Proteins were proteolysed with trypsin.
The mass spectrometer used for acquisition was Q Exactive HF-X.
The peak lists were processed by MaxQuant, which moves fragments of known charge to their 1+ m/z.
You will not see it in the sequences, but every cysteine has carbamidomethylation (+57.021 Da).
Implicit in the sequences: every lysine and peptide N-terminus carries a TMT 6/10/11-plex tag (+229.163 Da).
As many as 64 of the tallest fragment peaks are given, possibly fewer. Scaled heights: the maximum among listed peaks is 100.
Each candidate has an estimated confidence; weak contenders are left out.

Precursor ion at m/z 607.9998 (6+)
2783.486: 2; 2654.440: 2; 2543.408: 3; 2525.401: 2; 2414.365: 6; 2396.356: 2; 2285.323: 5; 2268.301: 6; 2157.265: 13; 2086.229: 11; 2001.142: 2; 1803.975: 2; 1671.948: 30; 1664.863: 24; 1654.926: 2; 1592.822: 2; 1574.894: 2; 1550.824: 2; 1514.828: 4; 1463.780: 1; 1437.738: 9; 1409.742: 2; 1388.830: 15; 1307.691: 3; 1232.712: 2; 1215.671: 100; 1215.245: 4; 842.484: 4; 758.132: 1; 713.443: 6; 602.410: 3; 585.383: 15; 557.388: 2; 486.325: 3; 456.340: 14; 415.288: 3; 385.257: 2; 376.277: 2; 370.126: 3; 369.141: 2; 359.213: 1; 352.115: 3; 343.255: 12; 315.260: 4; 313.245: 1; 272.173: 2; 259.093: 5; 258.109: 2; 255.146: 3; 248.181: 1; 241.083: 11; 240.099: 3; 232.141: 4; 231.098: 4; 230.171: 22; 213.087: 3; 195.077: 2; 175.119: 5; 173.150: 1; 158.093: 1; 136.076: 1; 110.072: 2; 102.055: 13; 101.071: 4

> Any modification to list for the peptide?
None to report.

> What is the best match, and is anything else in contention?
ILEQEEEEEQAGKPGEPSKKEEGR, probability 99%

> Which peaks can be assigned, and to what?
101.07: imm. Q, 102.06: imm. E, 158.09: y(1)-NH3, 175.12: y(1), 230.17: tag ion, 232.14: y(2), 315.26: a(1), 343.26: b(1), 456.34: b(2), 486.33: internal AGK, 557.39: a(3), 585.38: b(3), 713.44: b(4), 842.48: b(5), 1388.83: y(8), 1574.89: y(10), 1654.93: y(11)-NH3, 1671.95: y(11), 2086.23: y(13), 2157.27: y(14), 2268.30: y(15)-NH3, 2285.32: y(15), 2396.36: y(16)-H2O, 2414.37: y(16), 2525.40: y(17)-H2O, 2543.41: y(17), 2654.44: y(18)-H2O, 2783.49: y(19)-H2O

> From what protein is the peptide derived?
Serrate RNA effector molecule homolog (SRRT, Q9BXP5), residues 267 to 290.

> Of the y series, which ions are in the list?
y1, y2, y8, y10, y11, y13, y14, y15, y16 and y17.

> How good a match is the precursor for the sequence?
Expected m/z 607.9999; deviation -0.2 ppm.